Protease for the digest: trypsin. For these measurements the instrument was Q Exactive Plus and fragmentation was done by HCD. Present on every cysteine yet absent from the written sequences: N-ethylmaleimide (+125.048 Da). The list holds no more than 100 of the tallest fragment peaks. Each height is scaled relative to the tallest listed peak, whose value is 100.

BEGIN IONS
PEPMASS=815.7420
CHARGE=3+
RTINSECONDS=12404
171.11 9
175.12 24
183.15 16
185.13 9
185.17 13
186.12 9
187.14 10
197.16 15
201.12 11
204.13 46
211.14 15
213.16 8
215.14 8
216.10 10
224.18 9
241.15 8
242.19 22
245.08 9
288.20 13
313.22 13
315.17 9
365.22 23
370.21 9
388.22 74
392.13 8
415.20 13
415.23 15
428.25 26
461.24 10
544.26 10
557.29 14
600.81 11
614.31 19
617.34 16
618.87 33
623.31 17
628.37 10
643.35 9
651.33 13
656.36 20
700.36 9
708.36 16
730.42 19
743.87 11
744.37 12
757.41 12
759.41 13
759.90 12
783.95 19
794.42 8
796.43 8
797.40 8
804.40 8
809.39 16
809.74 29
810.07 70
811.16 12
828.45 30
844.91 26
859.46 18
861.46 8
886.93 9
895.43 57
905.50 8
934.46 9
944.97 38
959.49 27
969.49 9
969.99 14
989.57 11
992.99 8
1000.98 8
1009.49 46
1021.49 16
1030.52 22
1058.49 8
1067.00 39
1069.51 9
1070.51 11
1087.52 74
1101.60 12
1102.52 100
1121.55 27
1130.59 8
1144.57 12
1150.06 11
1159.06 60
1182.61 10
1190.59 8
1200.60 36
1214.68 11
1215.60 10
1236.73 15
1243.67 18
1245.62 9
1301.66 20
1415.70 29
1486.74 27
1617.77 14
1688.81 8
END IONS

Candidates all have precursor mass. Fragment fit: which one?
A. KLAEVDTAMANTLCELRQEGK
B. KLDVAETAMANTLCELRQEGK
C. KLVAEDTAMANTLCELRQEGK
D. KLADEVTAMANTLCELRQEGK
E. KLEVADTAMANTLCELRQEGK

It is D, KLADEVTAMANTLCELRQEGK.

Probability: 0.99
Fragment annotation:
- LA internal, 185.13
- y2-H2O, 186.12
- TL-CO internal, 187.14
- VT internal, 201.12
- y2, 204.13
- TL internal, 215.14
- NT internal, 216.10
- b2-H2O, 224.18
- b2, 242.19
- DE internal, 245.08
- b3, 313.22
- y3-H2O, 315.17
- b7-H2O²⁺, 370.21
- b4, 428.25
- y4, 461.24
- y8²⁺, 544.26
- b5, 557.29
- y9²⁺, 600.81
- b12-H2O²⁺, 614.31
- y5, 617.34
- b12²⁺, 623.31
- a6, 628.37
- y10²⁺, 651.33
- b6, 656.36
- y11²⁺, 708.36
- y6, 730.42
- y12²⁺, 743.87
- y12²⁺ 13C, 744.37
- b7, 757.41
- y13²⁺, 809.39
- prec-H2O³⁺, 809.74
- prec-NH3³⁺, 810.07
- b8, 828.45
- y14²⁺, 844.91
- y7, 859.46
- y15-NH3²⁺, 886.93
- y15²⁺, 895.43
- y16²⁺, 944.97
- b9, 959.49
- b17²⁺, 992.99
- y17-NH3²⁺, 1000.98
- y17²⁺, 1009.49
- b10, 1030.52
- y18-NH3²⁺, 1058.49
- y18²⁺, 1067.00
- y8-H2O, 1069.51
- y8-H2O 13C, 1070.51
- y8, 1087.52
- y19²⁺, 1102.52
- b19²⁺, 1121.55
- b11, 1144.57
- b20²⁺, 1150.06
- y20²⁺, 1159.06
- y9, 1200.60
- b12, 1245.62
- y10, 1301.66
- y11, 1415.70
- y12, 1486.74
- y13, 1617.77
- y14, 1688.81